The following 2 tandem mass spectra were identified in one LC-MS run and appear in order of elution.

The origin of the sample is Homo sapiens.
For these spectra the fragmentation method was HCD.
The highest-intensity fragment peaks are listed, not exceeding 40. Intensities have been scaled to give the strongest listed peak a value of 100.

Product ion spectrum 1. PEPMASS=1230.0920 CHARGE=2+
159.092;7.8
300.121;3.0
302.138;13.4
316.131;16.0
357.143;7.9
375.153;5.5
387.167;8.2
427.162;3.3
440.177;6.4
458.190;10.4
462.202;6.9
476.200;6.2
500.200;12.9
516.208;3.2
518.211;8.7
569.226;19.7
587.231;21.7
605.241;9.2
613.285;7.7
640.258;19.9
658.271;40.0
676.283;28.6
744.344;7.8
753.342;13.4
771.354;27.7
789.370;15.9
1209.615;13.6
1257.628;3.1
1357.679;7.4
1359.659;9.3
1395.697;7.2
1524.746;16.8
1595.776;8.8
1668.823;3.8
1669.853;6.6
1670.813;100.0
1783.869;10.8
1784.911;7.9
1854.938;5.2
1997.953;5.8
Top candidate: SASETEALPSETRPLVEAEWEAG (prob. 0.90)
Labelled peaks:
- 159.09: W immonium
- 302.14: internal-TEA
- 316.13: internal-EW
- 357.14: b(4)-H2O
- 375.15: b(4)
- 387.17: internal-AEW
- 458.19: b(5)-H2O
- 462.20: y(4)
- 476.20: b(5)
- 516.21: internal-EAEW
- 587.23: b(6)-H2O
- 605.24: b(6)
- 658.27: b(7)-H2O
- 676.28: b(7)
- 771.35: b(8)-H2O
- 789.37: b(8)
- 1357.68: y(12)
- 1359.66: b(13)
- 1668.82: b(16)
- 1670.81: y(15)
- 1783.87: y(16)
- 1854.94: y(17)
- 1997.95: b(19)

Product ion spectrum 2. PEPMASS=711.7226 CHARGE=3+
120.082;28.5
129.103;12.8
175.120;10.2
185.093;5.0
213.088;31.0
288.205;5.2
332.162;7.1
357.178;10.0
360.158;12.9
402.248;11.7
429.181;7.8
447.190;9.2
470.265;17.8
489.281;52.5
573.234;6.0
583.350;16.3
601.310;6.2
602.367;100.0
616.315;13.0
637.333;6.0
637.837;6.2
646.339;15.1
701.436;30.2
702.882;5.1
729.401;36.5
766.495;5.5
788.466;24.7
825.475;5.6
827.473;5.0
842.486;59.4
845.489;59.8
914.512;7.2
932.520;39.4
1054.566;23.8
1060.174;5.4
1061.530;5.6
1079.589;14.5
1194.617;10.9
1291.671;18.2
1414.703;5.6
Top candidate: KMPTSAILPDFSGSVISNIR (prob. 0.99)
Labelled peaks:
- 120.08: F immonium
- 175.12: y(1)
- 185.09: internal-PD-CO
- 213.09: internal-PD
- 288.21: y(2)
- 357.18: internal-PTSA
- 360.16: internal-PDF
- 402.25: y(3)
- 447.19: internal-PDFS
- 470.27: internal-PTSAI
- 489.28: y(4)
- 583.35: internal-PTSAIL
- 602.37: y(5)
- 616.32: b(6)
- 637.33: y(12)-H2O++
- 637.84: y(12)-H2O++ 13C
- 646.34: y(12)++
- 701.44: y(6)
- 702.88: y(13)++
- 729.40: b(7)
- 788.47: y(7)
- 827.47: y(8)-H2O
- 842.49: b(8)
- 845.49: y(8)
- 914.51: y(9)-H2O
- 932.52: y(9)
- 1054.57: b(10)
- 1079.59: y(10)
- 1194.62: y(11)
- 1291.67: y(12)
- 1414.70: b(14)-H2O